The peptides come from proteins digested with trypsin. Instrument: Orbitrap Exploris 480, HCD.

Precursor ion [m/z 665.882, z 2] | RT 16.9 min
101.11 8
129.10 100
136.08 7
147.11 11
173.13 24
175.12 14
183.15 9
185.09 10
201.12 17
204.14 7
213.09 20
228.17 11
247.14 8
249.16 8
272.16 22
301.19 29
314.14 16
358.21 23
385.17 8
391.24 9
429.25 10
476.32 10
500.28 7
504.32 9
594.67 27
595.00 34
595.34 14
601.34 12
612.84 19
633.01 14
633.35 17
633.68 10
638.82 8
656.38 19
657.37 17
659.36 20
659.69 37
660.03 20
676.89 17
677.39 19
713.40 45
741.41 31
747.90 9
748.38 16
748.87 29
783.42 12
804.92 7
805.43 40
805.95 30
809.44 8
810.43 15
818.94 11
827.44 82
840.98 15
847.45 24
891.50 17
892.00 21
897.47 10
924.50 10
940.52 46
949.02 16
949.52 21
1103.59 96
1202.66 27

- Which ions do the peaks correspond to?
  * 1103.59 = y10
* 827.44 = y8
* 940.52 = y9
* 713.40 = y7
* 1202.66 = y11
* 656.38 = y6
* 657.37 = p-NH3^2
* 175.12 = y1
* 601.34 = b5-NH3
* 228.17 = b2
* 476.32 = a4
* 504.32 = b4
* 809.44 = y8-H2O
* 101.11 = a1
* 136.08 = immonium Y

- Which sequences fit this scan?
  KVYINGPVGVER
Chance of being right: 0.99

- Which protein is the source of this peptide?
  Small ribosomal subunit protein eS19 (rps19e, Q6M0W2, Methanococcus maripaludis), residues 60 to 71.

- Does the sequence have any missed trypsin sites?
  Count: 1. Location: after K1.

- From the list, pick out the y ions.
  y1, y6, y7, y8, y9, y10 and y11.

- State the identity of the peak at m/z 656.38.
  Ion y6 is the peak at m/z 656.38: the last 6 residues (PVGVER), charge 1+.